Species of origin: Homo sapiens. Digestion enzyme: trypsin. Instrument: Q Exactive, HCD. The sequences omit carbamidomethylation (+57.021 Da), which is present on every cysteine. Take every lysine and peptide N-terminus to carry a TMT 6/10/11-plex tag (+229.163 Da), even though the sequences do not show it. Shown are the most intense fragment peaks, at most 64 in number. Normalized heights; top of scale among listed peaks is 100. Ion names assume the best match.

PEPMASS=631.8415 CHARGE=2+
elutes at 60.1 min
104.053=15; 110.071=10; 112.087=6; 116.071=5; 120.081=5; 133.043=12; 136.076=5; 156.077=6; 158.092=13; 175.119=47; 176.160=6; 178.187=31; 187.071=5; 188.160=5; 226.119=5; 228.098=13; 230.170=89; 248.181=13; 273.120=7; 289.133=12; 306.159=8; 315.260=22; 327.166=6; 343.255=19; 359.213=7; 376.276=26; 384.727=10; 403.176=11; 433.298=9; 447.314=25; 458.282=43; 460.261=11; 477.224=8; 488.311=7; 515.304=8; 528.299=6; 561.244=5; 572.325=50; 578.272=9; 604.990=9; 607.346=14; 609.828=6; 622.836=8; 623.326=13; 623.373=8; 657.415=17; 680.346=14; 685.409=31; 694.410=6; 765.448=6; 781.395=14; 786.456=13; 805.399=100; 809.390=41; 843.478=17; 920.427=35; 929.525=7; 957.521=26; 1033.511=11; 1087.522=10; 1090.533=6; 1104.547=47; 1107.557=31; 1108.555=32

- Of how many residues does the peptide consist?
  Residues: 10.

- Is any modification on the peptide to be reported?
  None.

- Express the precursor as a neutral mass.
  With 1.00728 as the proton mass, (m/z − 1.00728) × 2 = 1261.668 Da.

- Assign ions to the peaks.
  175.119,y1 +R
306.159,y2 +M
477.224,y4 +GN
578.272,y5 +T
805.399,y8 +GGI
920.427,y9 +D
343.255,b1 +I
458.282,b2 +D
515.304,b3 +G
572.325,b4 +G
685.409,b5 +I
786.456,b6 +T
843.478,b7 +G
957.521,b8 +N
158.092,y1-NH3
289.133,y2-NH3
403.176,y3-NH3
561.244,y5-NH3
315.260,a1
657.415,a5
929.525,a8
622.836,precursor-H2O++
623.326,precursor-NH3++
273.120,int. TGN
104.053,Imm-M
112.087,Imm-R-NH3
230.170,intact tag

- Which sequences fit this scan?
  IDGGITGNMR
Certainty: confident

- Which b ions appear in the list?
  b1, b2, b3, b4, b5, b6, b7 and b8.

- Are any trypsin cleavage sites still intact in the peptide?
  Zero.